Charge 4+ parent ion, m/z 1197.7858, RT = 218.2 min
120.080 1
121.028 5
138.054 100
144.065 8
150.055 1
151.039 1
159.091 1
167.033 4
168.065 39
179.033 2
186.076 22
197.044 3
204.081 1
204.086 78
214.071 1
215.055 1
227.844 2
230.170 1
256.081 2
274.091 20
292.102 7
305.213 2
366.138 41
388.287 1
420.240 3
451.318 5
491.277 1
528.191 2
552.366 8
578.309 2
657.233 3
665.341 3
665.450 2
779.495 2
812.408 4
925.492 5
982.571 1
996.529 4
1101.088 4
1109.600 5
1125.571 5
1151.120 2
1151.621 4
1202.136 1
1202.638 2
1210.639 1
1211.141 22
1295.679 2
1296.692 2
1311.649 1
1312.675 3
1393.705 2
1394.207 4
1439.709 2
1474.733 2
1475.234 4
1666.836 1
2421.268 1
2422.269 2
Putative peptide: [+304.2071]-DASSFLAEWQN[+2569.9046]ITK[+304.2071]
Certainty: very likely, 90%
Other contenders: -
Modified residues: a TMTpro tag on the N-terminus, an N-glycan of composition HexNAc5Hex6NeuAc2 on N11 and a TMTpro tag on K14 | Calculated monoisotopic mass: 4787.0973 Da | Mass error: +3.5 ppm | Intensity explained: 90% | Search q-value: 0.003 | Species: Homo sapiens | Observed mass: 4787.114 Da | Residues whose order the peaks leave open: none
Peak identities: 120.080 -> imm F, 138.054 -> HexNAc fragment, 144.065 -> HexNAc fragment, 159.091 -> imm W, 168.065 -> HexNAc-2H2O, 186.076 -> HexNAc-H2O, 204.086 -> HexNAc, 274.091 -> NeuAc-H2O, 292.102 -> NeuAc, 305.213 -> intact tag, 366.138 -> HexHexNAc, 420.240 -> b1, 451.318 -> y1, 491.277 -> b2, 528.191 -> Hex2HexNAc, 552.366 -> y2, 578.309 -> b3, 657.233 -> HexHexNAcNeuAc, 665.341 -> b4, 665.450 -> y3, 779.495 -> y4, 812.408 -> b5, 925.492 -> b6, 996.529 -> b7, 1109.600 -> Y0++, 1125.571 -> b8, 1211.141 -> Y1++, 1311.649 -> b9, 1312.675 -> Y2++, 1393.705 -> Y3++, 1394.207 -> Y3++ 13C, 1439.709 -> b10, 1474.733 -> Y4++, 1475.234 -> Y4++ 13C, 1666.836 -> b12, 2421.268 -> Y1, 2422.269 -> Y1 13C

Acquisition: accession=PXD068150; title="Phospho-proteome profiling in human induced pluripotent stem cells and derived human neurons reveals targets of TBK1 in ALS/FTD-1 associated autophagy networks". The sample was taken from Homo sapiens. Sample details: method: TMTpro 18-plex, Orbitrap HCD MS2. The proteins underwent trypsin digestion. Fragmentation mode: HCD.